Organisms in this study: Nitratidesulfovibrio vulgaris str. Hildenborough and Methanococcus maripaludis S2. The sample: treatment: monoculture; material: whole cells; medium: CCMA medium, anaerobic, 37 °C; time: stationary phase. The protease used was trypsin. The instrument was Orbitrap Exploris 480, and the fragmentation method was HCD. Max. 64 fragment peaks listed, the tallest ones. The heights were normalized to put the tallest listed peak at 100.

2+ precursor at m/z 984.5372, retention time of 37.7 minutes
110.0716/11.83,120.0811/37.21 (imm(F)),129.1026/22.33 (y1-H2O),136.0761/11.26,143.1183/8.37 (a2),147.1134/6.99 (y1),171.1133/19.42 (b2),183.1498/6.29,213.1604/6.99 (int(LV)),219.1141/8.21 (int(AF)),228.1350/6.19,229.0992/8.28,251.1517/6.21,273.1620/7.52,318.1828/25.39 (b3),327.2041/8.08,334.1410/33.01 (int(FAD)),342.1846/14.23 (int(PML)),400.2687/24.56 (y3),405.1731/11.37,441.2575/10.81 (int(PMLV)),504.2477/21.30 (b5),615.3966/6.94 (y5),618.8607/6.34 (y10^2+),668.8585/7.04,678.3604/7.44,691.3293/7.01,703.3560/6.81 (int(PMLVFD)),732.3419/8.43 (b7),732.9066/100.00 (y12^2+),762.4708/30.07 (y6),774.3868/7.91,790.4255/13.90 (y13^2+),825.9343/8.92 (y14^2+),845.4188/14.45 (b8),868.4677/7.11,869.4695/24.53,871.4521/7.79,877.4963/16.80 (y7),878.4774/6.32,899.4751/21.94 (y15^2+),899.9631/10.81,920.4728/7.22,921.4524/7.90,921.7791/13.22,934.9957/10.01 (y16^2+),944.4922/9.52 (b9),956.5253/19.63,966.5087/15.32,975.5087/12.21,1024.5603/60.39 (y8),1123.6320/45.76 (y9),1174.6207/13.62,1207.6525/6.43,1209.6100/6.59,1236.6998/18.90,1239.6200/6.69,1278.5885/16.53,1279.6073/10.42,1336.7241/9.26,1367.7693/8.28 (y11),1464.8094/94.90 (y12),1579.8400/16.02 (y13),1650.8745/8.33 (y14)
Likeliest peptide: VAFADPMLVFDFSKPRK
Estimated confidence: highly likely
Mods: none | Chemical formula: C93H142N22O23S | Error: +13.2 ppm | Bonds covered: 14 of 16 | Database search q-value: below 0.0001 | Precursor neutral mass: 1967.060 Da | Order not fixed by the main ion series: S13-K14, P15-R16